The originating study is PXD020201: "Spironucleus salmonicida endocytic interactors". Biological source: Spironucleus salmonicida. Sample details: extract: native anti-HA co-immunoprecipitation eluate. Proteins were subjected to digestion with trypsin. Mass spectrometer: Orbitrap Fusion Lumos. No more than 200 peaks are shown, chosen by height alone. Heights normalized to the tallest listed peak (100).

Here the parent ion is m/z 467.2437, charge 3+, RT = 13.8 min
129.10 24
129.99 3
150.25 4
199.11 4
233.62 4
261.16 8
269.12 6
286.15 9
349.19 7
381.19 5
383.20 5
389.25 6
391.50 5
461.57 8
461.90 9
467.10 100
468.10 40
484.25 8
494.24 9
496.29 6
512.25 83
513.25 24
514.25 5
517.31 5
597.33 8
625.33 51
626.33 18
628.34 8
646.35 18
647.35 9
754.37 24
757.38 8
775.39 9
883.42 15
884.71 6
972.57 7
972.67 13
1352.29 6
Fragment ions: y1-H2O at 129.10, y2 at 261.16, b2-NH3 at 269.12, b2 at 286.15, b3 at 383.20, y3 at 389.25, prec-NH3^3+ at 461.57, prec-NH3^3+ 13C at 461.90, a4 at 484.25, b4-H2O at 494.24, b4 at 512.25, b4 13C at 513.25, b4 13C2 at 514.25, y4 at 517.31, a5 at 597.33, b5 at 625.33, b5 13C at 626.33, y5-H2O at 628.34, y5 at 646.35, y5 13C at 647.35, b6 at 754.37, y6-H2O at 757.38, y6 at 775.39, b7 at 883.42
First choice: ERPELEEQKNK
Probability correct: 99%
Monoisotopic mass: 1398.7103 Da
Explained intensity: 64%
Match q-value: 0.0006
Protein match: Dynein heavy chain (SS50377_14661, V6LX80)
Protein positions: 4108-4118
Protein's organism: Spironucleus salmonicida
Measured neutral mass: 1398.709 Da